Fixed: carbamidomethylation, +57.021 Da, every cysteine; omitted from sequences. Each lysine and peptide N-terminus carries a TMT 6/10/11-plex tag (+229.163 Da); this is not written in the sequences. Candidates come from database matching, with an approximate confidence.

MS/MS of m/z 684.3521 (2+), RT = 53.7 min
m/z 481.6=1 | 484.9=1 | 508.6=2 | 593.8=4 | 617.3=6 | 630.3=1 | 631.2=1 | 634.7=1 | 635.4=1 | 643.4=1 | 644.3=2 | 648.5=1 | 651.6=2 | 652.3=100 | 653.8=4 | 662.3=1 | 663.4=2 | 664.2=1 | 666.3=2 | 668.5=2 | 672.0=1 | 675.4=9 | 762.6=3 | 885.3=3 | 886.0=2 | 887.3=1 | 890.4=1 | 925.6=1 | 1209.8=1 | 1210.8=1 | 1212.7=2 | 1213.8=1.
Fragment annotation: 675.4: p-H2O^2
ID: TM(ox)LGGAQASMR
Match confidence: probable, 90%
Modified residues: oxidation on M2 | Formula: C52[13C]4H99N16[15N]O18S2 | Calculated monoisotopic mass: 1366.6900 Da | Precursor mass error: -0.3 ppm | Explained intensity: 5% | Bond coverage: 0 of 10 | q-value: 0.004 | Source protein: Glycosyl group 1 family protein (PAPYR_8754, A0ABQ8UA14) | Location: 688-698 | Taxon: Paratrimastix pyriformis | Neutral mass: 1366.690 Da

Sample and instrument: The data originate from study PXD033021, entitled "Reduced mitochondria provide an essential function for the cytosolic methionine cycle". The sample is from Paratrimastix pyriformis. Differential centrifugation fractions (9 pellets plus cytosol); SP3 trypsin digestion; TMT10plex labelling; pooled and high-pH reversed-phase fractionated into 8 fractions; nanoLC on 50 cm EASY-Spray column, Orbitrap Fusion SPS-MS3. Recorded for this sample: material: cells; tmt channels: differential centrifugation subcellular fractions (LOPIT). Protein digestion was performed with trypsin. How were the spectra acquired? On Orbitrap Fusion, using CID. The fragment scans are low resolution (about ±0.5 m/z).